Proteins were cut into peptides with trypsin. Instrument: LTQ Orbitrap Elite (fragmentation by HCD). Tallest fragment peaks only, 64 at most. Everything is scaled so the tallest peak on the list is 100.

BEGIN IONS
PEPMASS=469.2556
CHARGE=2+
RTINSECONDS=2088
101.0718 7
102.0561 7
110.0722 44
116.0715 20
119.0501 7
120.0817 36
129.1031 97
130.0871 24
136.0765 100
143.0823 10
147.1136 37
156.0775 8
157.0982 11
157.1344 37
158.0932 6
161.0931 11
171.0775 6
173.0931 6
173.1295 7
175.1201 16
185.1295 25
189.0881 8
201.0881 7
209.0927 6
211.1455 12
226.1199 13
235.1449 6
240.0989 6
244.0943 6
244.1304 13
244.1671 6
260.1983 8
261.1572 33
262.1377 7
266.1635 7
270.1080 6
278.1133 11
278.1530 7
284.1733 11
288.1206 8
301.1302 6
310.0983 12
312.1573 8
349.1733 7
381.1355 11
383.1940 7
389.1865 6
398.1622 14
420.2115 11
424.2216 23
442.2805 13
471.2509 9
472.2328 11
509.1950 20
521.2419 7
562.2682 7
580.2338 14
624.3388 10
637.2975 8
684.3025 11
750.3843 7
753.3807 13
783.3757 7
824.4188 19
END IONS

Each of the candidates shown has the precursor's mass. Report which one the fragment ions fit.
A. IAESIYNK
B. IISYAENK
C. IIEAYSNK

Chosen: A (IAESIYNK). How many b and y ions does each candidate match? 7 for A, 3 for B and 3 for C.

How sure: 0.99
Identified fragments: 147.1136 -> y1 | 261.1572 -> y2 | 424.2216 -> y3 | 624.3388 -> y5 | 753.3807 -> y6 | 824.4188 -> y7 | 185.1295 -> b2 | 129.1031 -> y1-H2O | 130.0871 -> y1-NH3 | 244.1304 -> y2-NH3 | 383.1940 -> b4-H2O | 157.1344 -> a2 | 270.1080 -> internal AES-H2O | 288.1206 -> internal AES | 102.0561 -> immonium E | 136.0765 -> immonium Y